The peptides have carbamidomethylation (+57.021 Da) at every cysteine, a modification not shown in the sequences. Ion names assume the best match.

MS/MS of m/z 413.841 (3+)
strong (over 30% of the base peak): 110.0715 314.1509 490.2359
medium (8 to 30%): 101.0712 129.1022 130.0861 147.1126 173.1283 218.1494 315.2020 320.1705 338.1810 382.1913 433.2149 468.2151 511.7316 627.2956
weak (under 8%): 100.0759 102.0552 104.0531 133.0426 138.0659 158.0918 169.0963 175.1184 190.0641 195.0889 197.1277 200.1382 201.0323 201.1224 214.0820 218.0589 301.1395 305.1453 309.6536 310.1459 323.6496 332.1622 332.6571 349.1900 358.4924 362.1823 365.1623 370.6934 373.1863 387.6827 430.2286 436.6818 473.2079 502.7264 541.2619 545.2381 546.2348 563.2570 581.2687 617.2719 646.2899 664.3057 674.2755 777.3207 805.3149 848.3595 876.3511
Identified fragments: 511.7316 y9^2 | 129.1022 y1-H2O | 147.1126 y1 | 382.1913 y6^2 | 130.0861 y1-NH3 | 218.1494 y2 | 468.2151 y8^2 | 218.0589 b2 | 190.0641 a2 | 104.0531 M immonium | 201.1224 y2-NH3 | 332.1622 y3-NH3 | 133.0426 C(cam) immonium | 200.1382 y2-H2O | 502.7264 y9-H2O^2 | 373.1863 y6-H2O^2 | 546.2348 EREM internal | 102.0552 E immonium | 349.1900 y3
Ranking:
  GCSGDEREMAK	0.99
Molecular formula: C46H78N16O20S2
Intensity explained: 26%
Backbone bonds with an ion: 6 of 10
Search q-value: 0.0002
From protein: Villin-1 (Vil1, Q62468)
Protein positions: 561-571
Organism: Mus musculus
Neutral mass: 1238.501 Da
Residues the ladder does not order: G1-C2, G4-D5, E6-E8

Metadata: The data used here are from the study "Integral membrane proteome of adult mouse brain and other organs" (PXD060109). The sample under study is from Mus musculus. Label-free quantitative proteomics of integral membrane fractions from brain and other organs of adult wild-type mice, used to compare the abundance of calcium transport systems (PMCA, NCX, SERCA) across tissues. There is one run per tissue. Conditions of this sample: genotype: wild type; material: intestine; extract: integral membrane fraction (carbonate-extracted); time: adult. The proteins were cleaved with trypsin.